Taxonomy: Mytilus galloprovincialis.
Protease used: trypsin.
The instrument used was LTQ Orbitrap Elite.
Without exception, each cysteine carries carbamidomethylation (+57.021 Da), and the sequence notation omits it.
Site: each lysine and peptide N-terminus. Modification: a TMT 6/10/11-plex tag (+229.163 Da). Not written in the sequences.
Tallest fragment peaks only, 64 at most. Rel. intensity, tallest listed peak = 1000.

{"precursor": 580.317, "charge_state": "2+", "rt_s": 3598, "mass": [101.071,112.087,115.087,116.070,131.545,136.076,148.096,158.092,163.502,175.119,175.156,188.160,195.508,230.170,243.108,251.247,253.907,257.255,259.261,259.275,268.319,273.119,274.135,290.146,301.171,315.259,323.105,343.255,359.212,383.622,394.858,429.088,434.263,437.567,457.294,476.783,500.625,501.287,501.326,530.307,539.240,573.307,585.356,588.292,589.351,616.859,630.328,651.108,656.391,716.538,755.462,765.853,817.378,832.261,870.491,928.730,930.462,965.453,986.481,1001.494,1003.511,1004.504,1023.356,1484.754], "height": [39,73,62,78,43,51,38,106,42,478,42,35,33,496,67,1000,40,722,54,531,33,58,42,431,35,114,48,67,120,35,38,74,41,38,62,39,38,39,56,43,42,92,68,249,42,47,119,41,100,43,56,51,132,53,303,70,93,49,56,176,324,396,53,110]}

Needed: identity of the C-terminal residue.
That is arginine (R).

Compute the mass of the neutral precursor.
1158.619 Da. Working: subtract the proton mass 1.00728 from the m/z, then multiply by 2.

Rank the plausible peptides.
LNQAVDDR (0.99)

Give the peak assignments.
  175.119 y1
  290.146 y2
  817.378 y7
  343.255 b1
  457.294 b2
  585.356 b3
  656.391 b4
  755.462 b5
  870.491 b6
  158.092 y1-17
  273.119 y2-17
  315.259 a1
  101.071 imm(Q)
  112.087 imm(R-17)
  230.170 cleaved tag

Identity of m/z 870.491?
The ion at m/z 870.491 is b6, corresponding to the first 6 residues (LNQAVD), charge 1+.

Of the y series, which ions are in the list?
y1, y2 and y7.